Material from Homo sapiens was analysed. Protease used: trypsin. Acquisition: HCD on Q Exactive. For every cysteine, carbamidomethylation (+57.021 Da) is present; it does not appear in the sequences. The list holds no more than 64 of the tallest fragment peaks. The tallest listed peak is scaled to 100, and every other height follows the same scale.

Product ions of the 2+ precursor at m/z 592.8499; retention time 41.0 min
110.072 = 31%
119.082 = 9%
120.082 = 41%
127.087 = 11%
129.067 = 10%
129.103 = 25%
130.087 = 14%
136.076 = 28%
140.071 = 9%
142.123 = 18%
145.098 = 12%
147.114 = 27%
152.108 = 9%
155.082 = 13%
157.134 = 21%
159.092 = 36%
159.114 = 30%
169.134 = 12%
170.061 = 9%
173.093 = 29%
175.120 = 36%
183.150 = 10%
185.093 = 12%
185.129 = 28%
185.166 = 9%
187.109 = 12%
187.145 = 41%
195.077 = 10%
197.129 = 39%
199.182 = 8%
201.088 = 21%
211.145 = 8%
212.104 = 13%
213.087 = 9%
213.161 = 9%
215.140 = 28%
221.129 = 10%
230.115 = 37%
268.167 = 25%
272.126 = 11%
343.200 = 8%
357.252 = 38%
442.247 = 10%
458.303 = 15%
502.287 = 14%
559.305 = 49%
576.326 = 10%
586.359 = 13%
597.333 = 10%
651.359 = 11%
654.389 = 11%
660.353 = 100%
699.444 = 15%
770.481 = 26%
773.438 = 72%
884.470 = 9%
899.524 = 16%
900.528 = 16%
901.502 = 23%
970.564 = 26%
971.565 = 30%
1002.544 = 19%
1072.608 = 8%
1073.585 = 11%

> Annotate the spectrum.
a2 at 187.145, b2-H2O at 197.129, y3 at 357.252, y9 13C at 971.565, b2 at 215.140, y1 at 147.114, y7 at 770.481, y9 at 970.564, b3-H2O at 268.167, y1-H2O at 129.103, y8 13C at 900.528, y8 at 899.524, y4 at 458.303, y6 at 699.444, y1-NH3 at 130.087, y5 at 586.359, internal AEA at 272.126, internal IQT at 343.200

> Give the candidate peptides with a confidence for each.
1. LTAEAIQTPLK, secure